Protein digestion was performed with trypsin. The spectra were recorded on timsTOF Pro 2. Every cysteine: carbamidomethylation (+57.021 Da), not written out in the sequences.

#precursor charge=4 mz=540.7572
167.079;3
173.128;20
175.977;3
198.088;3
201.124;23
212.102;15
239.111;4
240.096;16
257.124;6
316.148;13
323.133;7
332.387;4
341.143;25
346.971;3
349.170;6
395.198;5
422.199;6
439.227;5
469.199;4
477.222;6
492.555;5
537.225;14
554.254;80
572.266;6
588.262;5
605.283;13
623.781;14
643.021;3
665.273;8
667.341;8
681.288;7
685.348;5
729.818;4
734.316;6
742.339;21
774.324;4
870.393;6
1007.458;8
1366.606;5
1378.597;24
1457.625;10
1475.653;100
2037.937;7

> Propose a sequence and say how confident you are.
QQTVDIPNEQHQHQQSDK
Estimated confidence: near certain, 99%
Not ruled out: none

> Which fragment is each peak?
349.170 = y3, 477.222 = y4, 605.283 = y5, 742.339 = y6, 870.393 = y7, 1007.458 = y8, 422.199 = y10 3+, 1378.597 = y11, 1475.653 = y12, 492.555 = y12 3+, 257.124 = b2, 572.266 = b5, 685.348 = b6, 588.262 = y5-NH3, 623.781 = y10-H2O 2+, 681.288 = y11-NH3 2+, 1457.625 = y12-H2O, 729.818 = y12-NH3 2+, 239.111 = b2-H2O, 240.096 = b2-NH3, 341.143 = b3-NH3, 439.227 = b4-H2O, 554.254 = b5-H2O, 667.341 = b6-H2O, 173.128 = internal TV-CO, 201.124 = internal TV, 212.102 = internal PN, 316.148 = internal TVD, 469.199 = internal PNEQ, 734.316 = internal PNEQHQ

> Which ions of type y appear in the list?
y3, y4, y5, y6, y7, y8, y10, y11 and y12.

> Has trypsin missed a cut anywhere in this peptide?
There are none.

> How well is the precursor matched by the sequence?
With a calculated m/z of 540.7571, the error comes to +0.2 ppm.

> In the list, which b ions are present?
b2, b5 and b6.